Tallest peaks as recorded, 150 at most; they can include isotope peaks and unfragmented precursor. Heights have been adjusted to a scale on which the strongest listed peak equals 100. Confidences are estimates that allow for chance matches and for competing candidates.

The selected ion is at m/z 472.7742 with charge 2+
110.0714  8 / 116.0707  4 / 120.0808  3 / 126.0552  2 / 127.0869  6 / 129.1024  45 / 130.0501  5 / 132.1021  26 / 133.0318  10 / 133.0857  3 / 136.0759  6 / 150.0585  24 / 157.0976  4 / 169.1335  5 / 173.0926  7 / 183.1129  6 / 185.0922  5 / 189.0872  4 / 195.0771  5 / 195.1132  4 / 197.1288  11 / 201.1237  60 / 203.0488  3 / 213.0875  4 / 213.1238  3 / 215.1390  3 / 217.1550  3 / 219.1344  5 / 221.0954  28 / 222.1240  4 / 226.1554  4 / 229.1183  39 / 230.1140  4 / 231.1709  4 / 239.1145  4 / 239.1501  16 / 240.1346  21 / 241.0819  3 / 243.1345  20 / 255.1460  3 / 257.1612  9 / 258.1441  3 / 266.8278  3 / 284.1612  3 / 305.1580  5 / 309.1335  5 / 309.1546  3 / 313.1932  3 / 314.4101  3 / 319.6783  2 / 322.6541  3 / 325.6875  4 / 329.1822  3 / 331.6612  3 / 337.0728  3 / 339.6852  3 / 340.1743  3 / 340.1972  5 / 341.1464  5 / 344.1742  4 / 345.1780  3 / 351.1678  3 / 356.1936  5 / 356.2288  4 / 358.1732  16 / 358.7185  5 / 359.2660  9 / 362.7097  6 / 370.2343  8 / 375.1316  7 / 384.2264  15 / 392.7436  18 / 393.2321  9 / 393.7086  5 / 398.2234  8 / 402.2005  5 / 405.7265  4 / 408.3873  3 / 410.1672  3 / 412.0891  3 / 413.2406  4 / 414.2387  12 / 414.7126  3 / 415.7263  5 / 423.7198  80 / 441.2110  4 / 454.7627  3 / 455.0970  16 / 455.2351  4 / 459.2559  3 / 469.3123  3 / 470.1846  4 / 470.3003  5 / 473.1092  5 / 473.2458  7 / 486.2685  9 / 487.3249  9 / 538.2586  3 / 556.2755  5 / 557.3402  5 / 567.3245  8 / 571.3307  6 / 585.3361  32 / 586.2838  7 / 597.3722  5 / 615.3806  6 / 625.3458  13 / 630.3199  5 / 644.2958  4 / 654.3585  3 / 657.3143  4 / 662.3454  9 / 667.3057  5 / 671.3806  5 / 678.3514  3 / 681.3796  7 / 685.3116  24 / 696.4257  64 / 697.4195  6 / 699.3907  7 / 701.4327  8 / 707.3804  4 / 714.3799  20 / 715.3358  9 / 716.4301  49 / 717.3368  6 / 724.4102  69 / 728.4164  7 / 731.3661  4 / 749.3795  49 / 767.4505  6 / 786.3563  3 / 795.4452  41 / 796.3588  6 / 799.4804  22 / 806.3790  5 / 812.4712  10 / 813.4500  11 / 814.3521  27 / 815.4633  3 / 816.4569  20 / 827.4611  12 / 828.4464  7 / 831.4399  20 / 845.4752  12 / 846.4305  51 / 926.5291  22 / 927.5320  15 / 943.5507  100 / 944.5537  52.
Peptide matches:
#1 VETQQKVL (0.99)
PTMs: none
Chemical formula: C41H73N11O14
Precursor error: +0.0 ppm
Explained intensity: 19%
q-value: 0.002
Protein: CCAAT/enhancer-binding protein alpha (CEBPA, P49715)
Organism: Homo sapiens
Measured neutral mass: 943.534 Da
Order taken from the database: none
Labelled peaks:
132.1021 y1
231.1709 y2
359.2660 y3
487.3249 y4
615.3806 y5
716.4301 y6
358.7185 y6 2+
845.4752 y7
229.1183 b2
586.2838 b5
714.3799 b6
813.4500 b7
469.3123 y4-H2O
470.3003 y4-NH3
827.4611 y7-H2O
828.4464 y7-NH3
414.2387 y7-H2O 2+
398.2234 b7-H2O 2+
201.1237 a2
356.2288 internal QKV
358.1732 internal TQQ
486.2685 internal TQQK

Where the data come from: The biological material was derived from Homo sapiens. Sample details: material: primary tumor tissue (large intestine); clinical group: colorectal adenocarcinoma; extract: HLA class I peptides (W6/32 immunoprecipitation). Digestion: none; peptides measured without protease treatment. Source instrument: Orbitrap Ascend.